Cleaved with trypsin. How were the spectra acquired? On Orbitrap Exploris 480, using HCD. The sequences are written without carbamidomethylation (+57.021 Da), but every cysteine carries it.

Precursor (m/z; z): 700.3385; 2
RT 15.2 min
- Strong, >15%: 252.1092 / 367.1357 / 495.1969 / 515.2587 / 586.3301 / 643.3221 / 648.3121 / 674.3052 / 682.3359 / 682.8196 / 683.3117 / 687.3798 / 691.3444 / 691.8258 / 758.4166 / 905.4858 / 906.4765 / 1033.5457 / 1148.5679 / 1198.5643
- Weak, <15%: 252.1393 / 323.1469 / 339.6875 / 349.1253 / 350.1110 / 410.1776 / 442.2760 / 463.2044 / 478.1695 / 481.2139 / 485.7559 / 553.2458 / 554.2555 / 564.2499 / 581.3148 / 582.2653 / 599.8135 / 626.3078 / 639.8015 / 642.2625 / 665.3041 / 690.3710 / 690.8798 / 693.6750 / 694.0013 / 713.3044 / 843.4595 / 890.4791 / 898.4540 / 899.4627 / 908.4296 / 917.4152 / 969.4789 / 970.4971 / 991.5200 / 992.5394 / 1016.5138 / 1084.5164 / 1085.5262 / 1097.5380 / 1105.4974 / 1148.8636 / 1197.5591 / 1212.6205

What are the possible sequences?
NHDQFATGSGPLR - 0.99

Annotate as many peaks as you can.
442.2760,y4
586.3301,y6
687.3798,y7
758.4166,y8
905.4858,y9
1033.5457,y10
1148.5679,y11
643.3221,y12^2+
252.1092,b2
367.1357,b3
495.1969,b4
642.2625,b5
713.3044,b6
1016.5138,y10-NH3
349.1253,b3-H2O
350.1110,b3-NH3
478.1695,b4-NH3
691.3444,prec-H2O^2+
691.8258,prec-NH3^2+